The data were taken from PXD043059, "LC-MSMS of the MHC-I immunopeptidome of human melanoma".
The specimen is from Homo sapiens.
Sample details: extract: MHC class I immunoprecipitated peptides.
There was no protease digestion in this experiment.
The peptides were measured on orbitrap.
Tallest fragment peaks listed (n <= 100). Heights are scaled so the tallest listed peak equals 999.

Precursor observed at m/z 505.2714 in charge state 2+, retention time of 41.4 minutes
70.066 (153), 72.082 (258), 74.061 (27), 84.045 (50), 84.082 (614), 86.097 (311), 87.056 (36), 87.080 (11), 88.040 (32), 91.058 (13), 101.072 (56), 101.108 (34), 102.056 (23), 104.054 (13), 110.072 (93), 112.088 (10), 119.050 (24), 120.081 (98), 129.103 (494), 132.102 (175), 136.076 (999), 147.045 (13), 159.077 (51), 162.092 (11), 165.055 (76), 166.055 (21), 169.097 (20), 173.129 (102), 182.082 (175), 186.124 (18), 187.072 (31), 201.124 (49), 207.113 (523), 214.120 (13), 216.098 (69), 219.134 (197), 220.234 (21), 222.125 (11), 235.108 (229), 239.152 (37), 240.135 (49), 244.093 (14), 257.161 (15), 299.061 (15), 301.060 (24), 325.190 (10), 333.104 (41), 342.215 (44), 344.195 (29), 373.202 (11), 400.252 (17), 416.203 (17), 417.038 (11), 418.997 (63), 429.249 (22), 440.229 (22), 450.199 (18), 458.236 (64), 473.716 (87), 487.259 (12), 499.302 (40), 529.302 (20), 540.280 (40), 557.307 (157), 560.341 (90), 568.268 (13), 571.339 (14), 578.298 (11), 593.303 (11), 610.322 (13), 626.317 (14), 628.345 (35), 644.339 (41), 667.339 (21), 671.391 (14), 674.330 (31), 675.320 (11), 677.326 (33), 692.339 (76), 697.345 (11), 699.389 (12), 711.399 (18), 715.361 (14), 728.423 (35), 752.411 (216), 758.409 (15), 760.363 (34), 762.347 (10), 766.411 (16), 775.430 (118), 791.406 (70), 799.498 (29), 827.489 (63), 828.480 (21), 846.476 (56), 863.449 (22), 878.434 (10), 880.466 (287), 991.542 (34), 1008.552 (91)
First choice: YASQKNVSL
Certainty: near certain, 99%
Next best: none
Modifications: none
Molecular formula: C44H72N12O15
Theoretical neutral mass: 1008.5240 Da
Matched intensity: 57%
Bonds covered: 7 of 8
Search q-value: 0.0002
Species: Homo sapiens
Precursor neutral mass: 1008.528 Da
Order taken from the database: S3-Q4
What each peak is: 72.082 Imm-V; 84.045 Imm-Q-NH3; 84.082 Imm-K-NH3; 86.097 Imm-L/I; 87.056 Imm-N; 101.072 Imm-Q; 101.108 Imm-K; 132.102 y1; 136.076 Imm-Y; 159.077 AS internal; 186.124 NV-CO internal; 201.124 y2-H2O; 207.113 a2; 214.120 NV internal; 216.098 SQ internal; 219.134 y2; 235.108 b2; 257.161 QK internal; 342.215 KNV internal; 344.195 SQK internal; 429.249 KNVS internal; 450.199 b4; 458.236 SQKN internal; 560.341 y5; 578.298 b5; 674.330 b6-H2O; 692.339 b6; 758.409 y7-NH3; 775.430 y7; 791.406 b7; 846.476 y8; 878.434 b8